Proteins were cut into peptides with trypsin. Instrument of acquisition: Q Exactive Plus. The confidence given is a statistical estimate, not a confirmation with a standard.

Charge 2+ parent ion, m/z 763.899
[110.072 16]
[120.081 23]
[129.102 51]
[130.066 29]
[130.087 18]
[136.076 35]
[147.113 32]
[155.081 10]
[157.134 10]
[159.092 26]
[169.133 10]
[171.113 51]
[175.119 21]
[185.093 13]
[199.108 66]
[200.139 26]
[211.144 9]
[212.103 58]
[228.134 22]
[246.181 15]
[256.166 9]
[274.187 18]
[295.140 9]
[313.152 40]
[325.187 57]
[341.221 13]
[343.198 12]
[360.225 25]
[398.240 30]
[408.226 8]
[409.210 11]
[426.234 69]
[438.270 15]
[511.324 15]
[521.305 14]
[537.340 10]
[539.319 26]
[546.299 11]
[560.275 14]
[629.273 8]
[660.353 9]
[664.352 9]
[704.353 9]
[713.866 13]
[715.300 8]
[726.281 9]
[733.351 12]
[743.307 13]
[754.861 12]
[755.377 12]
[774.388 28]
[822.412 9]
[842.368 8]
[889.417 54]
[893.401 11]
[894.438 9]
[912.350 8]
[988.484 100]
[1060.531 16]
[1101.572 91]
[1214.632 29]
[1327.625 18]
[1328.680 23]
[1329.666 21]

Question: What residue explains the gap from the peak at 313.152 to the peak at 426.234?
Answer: The separation is 113.082, consistent with leucine or isoleucine (L/I) at residue mass 113.084.

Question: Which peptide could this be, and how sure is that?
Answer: TPNLLVDNNWNVK
Confidence in the match: 99%
Other contenders: none close

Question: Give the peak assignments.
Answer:
m/z 129.102: y1-H2O
m/z 130.087: y1-NH3
m/z 147.113: y1
m/z 159.092: W immonium
m/z 171.113: a2
m/z 199.108: b2
m/z 200.139: int NL-CO
m/z 212.103: int PN
m/z 228.134: int NL
m/z 246.181: y2
m/z 295.140: b3-H2O
m/z 313.152: b3
m/z 325.187: int PNL
m/z 341.221: int NLL
m/z 343.198: y3-NH3
m/z 360.225: y3
m/z 398.240: a4
m/z 408.226: b4-H2O
m/z 409.210: b4-NH3
m/z 426.234: b4
m/z 438.270: int PNLL
m/z 511.324: a5
m/z 521.305: b5-H2O
m/z 537.340: int PNLLV
m/z 539.319: b5
m/z 546.299: y4
m/z 660.353: y5
m/z 774.388: y6
m/z 889.417: y7
m/z 988.484: y8
m/z 1101.572: y9

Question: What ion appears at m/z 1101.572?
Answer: mz=1101.572; ion=y9; description=the last 9 residues (LVDNNWNVK), charge 1+

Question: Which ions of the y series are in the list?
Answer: y1, y2, y3, y4, y5, y6, y7, y8 and y9.

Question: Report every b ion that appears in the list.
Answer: b2, b3, b4 and b5.